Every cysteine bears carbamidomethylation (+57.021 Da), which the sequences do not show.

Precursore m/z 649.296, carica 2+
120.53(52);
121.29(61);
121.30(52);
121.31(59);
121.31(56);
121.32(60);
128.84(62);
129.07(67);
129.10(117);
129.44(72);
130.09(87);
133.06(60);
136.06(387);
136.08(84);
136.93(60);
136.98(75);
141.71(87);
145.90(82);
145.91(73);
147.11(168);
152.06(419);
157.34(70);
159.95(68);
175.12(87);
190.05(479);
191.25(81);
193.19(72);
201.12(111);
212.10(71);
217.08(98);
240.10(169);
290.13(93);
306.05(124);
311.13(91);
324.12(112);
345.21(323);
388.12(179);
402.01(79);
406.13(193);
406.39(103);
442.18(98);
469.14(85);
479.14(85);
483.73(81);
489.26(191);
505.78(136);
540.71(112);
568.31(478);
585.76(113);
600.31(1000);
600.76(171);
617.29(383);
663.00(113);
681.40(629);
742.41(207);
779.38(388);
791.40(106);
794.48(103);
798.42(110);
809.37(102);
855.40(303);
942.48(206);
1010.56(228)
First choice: [Acetyl]-M[Oxidation]ESLPRT[Phospho]PTK [fairly high, 95%]
Monoisotopic mass: 1296.5785 Da | Share of listed intensity explained: 48% | Measured neutral mass: 1296.577 Da | Residues whose order the peaks leave open: E2-S3, P5-T7, P8-T9
Fragment assignments: y1 147.11, y3 345.21, y6 779.38, b1 190.05, b3 406.13, y1-18 129.10, y1-17 130.09, y6-98 681.40, y7-98 794.48, y9-98 1010.56, y9-98^2+ 505.78, b3-18 388.12, b7-98 855.40, precursor-98^2+ 600.31, precursor-64^2+ 617.29, int SL 201.12, int ES 217.08

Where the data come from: Species listed for the study: Saccharomyces cerevisiae and Homo sapiens. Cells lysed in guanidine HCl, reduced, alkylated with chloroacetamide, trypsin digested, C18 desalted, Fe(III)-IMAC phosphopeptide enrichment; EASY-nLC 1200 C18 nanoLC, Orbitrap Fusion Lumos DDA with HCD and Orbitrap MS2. Conditions of this sample: extract: phosphopeptides (Fe(III)-IMAC enrichment). Instrument used: Orbitrap Fusion Lumos.